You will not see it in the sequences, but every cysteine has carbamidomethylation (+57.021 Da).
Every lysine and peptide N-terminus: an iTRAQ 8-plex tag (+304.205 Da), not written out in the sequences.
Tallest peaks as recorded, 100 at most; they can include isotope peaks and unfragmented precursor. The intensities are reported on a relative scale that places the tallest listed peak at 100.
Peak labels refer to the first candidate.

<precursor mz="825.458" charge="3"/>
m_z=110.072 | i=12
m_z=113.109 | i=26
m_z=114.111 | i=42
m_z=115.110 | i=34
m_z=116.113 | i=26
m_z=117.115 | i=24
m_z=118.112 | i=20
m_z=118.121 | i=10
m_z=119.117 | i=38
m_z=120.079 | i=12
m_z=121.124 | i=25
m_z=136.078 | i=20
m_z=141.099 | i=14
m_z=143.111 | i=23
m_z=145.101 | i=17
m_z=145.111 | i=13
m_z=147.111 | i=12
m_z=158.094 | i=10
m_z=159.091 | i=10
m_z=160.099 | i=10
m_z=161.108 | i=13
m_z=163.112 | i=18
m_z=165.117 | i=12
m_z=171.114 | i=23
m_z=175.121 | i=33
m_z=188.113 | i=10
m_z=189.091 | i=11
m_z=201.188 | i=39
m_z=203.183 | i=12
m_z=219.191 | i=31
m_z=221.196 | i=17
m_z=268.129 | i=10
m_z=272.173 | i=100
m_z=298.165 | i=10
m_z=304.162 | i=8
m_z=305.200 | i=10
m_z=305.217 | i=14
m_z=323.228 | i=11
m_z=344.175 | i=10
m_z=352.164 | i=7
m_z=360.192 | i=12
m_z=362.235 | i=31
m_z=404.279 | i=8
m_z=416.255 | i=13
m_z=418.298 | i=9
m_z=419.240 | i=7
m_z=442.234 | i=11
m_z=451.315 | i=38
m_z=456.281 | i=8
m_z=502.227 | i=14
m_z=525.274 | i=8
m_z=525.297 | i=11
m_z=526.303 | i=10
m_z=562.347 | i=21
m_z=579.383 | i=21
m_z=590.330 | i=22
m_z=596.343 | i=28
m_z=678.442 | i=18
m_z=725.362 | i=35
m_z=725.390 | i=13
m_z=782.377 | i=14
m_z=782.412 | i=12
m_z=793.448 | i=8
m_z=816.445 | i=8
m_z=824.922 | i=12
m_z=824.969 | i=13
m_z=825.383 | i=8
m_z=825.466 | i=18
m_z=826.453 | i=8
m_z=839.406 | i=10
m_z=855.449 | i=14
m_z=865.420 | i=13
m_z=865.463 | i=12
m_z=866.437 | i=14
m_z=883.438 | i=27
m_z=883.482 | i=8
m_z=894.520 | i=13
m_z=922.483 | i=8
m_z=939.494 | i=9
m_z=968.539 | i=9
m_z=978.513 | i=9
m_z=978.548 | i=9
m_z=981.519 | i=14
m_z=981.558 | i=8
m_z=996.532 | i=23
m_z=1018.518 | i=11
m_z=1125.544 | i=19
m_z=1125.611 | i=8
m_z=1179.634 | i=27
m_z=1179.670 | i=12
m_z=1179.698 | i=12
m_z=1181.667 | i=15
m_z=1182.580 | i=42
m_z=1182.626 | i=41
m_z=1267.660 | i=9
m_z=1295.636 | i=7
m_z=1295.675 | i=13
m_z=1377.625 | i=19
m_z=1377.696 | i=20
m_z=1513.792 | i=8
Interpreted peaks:
113.11  reporter
114.11  reporter
115.11  reporter
116.11  reporter
117.12  reporter
118.11  reporter
118.12  reporter
119.12  reporter
136.08  imm. Y
362.24  b1
451.32  y1
525.30  b2
562.35  y2-17
579.38  y2
590.33  y8^2+
596.34  b3
678.44  y3
725.39  b4
782.41  b5
855.45  a6
865.42  b6-18
883.44  b6
894.52  y5
968.54  a7
978.51  b7-18
981.56  y6
996.53  b7
1179.67  y8
1182.58  b9
1295.68  b10
Candidate peptides: {"GYAEGTIEGIPTSTDVQK": 0.99}
Formula: C94[13C]14H176N26[15N]2O37 | Measured neutral mass: 2473.352 Da | Stretches of unproven order: E8-G9, P11-T12, T14-D15

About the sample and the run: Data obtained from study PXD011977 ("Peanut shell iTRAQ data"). Organism: Arachis hypogaea. The sample: run type: fraction series; material: shell; extract: high-pH reversed-phase peptide fraction; itraq channels: mixed treatment conditions. Digestion of the proteins employed trypsin. These spectra were measured on TripleTOF 5600.